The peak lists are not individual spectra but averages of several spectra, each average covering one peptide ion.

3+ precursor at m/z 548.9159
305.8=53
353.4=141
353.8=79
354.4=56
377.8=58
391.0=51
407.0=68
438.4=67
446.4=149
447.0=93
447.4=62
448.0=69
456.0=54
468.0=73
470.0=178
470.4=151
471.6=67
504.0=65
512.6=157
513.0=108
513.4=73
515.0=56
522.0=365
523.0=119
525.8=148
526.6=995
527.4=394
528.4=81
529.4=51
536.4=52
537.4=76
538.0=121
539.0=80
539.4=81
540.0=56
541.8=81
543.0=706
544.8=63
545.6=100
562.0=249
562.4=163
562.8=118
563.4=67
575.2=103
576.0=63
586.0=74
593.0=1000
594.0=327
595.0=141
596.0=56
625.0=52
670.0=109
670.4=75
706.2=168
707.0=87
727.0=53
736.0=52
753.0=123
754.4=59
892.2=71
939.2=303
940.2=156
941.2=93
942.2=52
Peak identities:
593.0 → y5
526.6 → b8^2
543.0 → precursor-H2O^3
522.0 → y4
594.0 → y5+i
939.2 → b7
562.0 → b9^2
470.0 → b7^2
706.2 → y6
940.2 → b7+i
446.4 → y7^2
353.4 → y6^2
753.0 → b6
538.0 → b4
523.0 → y4+i
670.0 → b11^2
892.2 → y7
407.0 → y3
504.0 → y4-H2O
625.0 → b5
391.0 → b3
Matches:
#1 VC(cam)MFSQWIADTMR [near certain, 99%]
Molecular formula: C71H109N19O20S3
Intensity explained: 59%
Backbone bonds with an ion: 9 of 12

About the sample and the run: Taxon: Danio rerio. Fragmentation: CID. Expect fragment mass errors of up to 0.5 m/z.